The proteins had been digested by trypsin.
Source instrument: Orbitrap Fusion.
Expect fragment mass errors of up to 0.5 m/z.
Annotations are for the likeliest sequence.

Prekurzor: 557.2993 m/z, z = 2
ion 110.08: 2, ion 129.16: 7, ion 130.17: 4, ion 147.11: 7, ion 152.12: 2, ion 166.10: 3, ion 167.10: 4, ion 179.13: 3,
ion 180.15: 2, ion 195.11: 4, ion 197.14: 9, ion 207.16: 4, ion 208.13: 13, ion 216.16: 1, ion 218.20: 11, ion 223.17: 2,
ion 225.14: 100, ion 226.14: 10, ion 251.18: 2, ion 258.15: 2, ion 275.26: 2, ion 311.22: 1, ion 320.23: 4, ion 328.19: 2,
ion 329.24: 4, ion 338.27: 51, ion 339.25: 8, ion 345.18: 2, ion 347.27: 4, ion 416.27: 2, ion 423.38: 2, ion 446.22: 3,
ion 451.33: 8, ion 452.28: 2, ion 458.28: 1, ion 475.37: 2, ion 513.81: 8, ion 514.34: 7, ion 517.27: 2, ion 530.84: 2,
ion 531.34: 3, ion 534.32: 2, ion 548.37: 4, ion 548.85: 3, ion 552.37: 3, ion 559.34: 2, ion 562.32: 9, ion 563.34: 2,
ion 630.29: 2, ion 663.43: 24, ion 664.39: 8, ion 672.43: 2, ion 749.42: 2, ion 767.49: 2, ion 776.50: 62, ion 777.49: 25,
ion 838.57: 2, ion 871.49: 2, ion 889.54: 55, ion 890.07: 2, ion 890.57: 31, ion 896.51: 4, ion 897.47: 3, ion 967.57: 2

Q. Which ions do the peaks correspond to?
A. 147.11 is y1 +K; 218.20 is y2 +A; 347.27 is y3 +E; 475.37 is y4 +Q; 562.32 is y5 +S; 663.43 is y6 +T; 776.50 is y7 +I; 889.54 is y8 +I; 513.81 is y9++ +H; 225.14 is b2 +SH; 338.27 is b3 +I; 451.33 is b4 +I; 552.37 is b5 +T; 767.49 is b7 +SQ; 896.51 is b8 +E; 967.57 is b9 +A; 129.16 is y1-H2O; 329.24 is y3-H2O; 207.16 is b2-H2O; 208.13 is b2-NH3; 320.23 is b3-H2O; 534.32 is b5-H2O; 749.42 is b7-H2O; 197.14 is a2; 423.38 is a4; 548.37 is prec-H2O++; 110.08 is imm(H); 452.28 is b4 iso1; 563.34 is y5 iso1; 664.39 is y6 iso1; 777.49 is y7 iso1

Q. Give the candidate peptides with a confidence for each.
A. SHIITSQEAK 99%